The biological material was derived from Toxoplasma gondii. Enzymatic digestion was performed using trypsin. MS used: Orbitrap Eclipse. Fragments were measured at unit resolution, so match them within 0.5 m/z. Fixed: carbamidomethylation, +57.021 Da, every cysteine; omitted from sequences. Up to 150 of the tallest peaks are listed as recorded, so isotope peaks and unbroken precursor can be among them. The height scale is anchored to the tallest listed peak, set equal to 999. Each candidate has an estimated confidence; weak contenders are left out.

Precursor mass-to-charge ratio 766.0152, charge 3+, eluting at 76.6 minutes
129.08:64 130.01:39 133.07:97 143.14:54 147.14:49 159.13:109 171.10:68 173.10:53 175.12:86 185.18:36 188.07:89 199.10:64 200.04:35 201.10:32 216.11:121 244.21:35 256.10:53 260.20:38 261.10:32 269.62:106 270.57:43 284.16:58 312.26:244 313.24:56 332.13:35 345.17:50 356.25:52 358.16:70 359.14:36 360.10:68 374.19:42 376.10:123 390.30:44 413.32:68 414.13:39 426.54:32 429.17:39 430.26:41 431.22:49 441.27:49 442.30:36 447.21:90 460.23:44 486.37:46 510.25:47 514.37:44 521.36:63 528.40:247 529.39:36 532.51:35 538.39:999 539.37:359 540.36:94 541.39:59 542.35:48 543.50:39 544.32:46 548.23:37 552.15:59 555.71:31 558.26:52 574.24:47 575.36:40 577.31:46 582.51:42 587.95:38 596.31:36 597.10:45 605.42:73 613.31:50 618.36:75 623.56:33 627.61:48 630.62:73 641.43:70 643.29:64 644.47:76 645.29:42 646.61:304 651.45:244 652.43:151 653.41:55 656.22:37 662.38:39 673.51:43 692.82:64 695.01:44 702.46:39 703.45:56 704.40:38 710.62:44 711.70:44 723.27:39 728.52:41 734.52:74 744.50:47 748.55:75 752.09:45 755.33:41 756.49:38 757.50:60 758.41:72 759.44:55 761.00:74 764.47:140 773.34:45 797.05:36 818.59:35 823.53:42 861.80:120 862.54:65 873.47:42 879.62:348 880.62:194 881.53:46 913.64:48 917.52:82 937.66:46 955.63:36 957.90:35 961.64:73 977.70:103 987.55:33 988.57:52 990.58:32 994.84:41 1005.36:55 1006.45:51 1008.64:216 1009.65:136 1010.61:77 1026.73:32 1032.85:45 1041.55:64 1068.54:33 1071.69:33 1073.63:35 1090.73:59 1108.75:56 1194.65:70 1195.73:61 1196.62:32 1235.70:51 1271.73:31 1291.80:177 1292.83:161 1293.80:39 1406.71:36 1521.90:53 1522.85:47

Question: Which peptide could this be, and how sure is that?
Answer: NTCAQSIDDPWEDIIPEHR
Conf.: secure, 99%
Not ruled out: -

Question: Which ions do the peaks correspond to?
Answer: 175.12 y1, 312.26 y2, 441.27 y3, 538.39 y4, 269.62 y4(2+), 651.45 y5, 879.62 y7, 1008.64 y8, 1194.65 y9, 1291.80 y10, 646.61 y10(2+), 1406.71 y11, 1521.90 y12, 861.80 y14(2+), 216.11 b2, 376.10 b3, 447.21 b4, 662.38 b6, 188.07 a2, 159.13 immonium W, 539.37 y4+i, 880.62 y7+i, 1009.65 y8+i, 1195.73 y9+i, 1292.83 y10+i, 1522.85 y12+i

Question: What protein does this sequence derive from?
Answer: Uncharacterized protein (TGME49_286600, S8FBH9), residues 38 to 56.